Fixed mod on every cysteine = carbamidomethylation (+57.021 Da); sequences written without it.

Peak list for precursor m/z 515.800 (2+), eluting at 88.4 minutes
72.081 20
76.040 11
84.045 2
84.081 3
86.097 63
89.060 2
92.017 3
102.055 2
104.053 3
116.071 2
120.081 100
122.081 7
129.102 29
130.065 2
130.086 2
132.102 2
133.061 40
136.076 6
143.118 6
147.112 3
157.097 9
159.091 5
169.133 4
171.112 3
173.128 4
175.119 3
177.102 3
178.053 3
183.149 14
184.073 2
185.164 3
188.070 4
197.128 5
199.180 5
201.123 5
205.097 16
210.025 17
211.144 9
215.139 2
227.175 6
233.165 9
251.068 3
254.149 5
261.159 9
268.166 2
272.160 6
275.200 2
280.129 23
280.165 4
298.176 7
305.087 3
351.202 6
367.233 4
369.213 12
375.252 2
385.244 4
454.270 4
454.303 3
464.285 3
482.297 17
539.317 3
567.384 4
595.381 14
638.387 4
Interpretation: GVPISAILFGG
Assignment confidence: 0.99
Modifications: none
Molecular formula: C49H79N11O13
Explained intensity: 80%
Bond coverage: 8 of 10
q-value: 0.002
Specificity: one end was not made by the enzyme
Stretches of unproven order: G1-V2, A6-I7
Assigned peaks:
76.040  y1
133.061  y2
280.129  y3
157.097  b2
254.149  b3
367.233  b4
454.270  b5
638.387  b7
129.102  a2
169.133  int(VP-CO)
173.128  int(IS-CO)
177.102  int(FG-CO)
183.149  int(PI-CO)
197.128  int(VP)
199.180  int(IL-CO)
201.123  int(IS)
205.097  int(FG)
211.144  int(PI)
227.175  int(IL)
233.165  int(LF-CO)
261.159  int(LF)
272.160  int(ISA)
280.165  int(PIS-H2O)
298.176  int(PIS)
369.213  int(PISA)
385.244  int(ISAI)
482.297  int(PISAI)
595.381  int(PISAIL)
72.081  V immonium
86.097  L/I immonium
120.081  F immonium

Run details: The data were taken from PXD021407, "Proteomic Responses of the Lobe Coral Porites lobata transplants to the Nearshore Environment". The sample analysed here came from Porites lobata. Coral host S9 fraction in 6 M urea, centrifuged to remove zooxanthellae; reduced, alkylated, trypsin-digested; nanoLC C18 (5-35% acetonitrile, 90 min) on Q Exactive, top-20 DDA, triplicate injections, QC every 5th injection. Sample details: material: coral fragment; extract: host S9 post-mitochondrial protein fraction, tryptic digest. Cleaved with trypsin. Fragmentation: HCD; instrument: Q Exactive.